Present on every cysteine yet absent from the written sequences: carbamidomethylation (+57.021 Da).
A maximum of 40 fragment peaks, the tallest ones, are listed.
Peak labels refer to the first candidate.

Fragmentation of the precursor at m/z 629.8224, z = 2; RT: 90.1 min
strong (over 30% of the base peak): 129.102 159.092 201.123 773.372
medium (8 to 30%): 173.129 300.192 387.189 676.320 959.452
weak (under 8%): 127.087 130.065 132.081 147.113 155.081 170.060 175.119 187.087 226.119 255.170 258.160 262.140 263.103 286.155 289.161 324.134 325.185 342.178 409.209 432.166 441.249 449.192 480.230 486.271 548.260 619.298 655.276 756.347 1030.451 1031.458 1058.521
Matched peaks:
175.119 y1+
289.161 y3+
449.192 y4+
548.260 y5+
619.298 y6+
676.320 y7+
773.372 y8+
387.189 y8++
959.452 y9+
480.230 y9++
1058.521 y10+
201.123 b2+
300.192 b3+
486.271 b4+
432.166 y4-NH3+
756.347 y8-NH3+
173.129 a2+
127.087 int PG-CO
155.081 int PG
226.119 int PGA
258.160 int VW-CO
286.155 int VW
325.185 int PGAV
159.092 immonium W
Possible peptides:
#1 SLVWPGAVCGGR (near certain)
Modifications: only the fixed ones
Theoretical neutral mass: 1257.6288 Da
Matched intensity: 82%
Bonds covered: 9 of 11
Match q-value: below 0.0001
Observed mass: 1257.630 Da

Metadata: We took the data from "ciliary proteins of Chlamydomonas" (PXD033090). Organism: Chlamydomonas reinhardtii. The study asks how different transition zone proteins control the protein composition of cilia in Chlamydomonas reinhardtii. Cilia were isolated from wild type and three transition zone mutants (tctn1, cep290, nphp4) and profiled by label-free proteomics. Recorded for this sample: strain: 21gr (CC-1690, mt+); genotype: wild type; material: cilia. Proteolysis was carried out with trypsin. Instrument and fragmentation method: Q Exactive HF, HCD.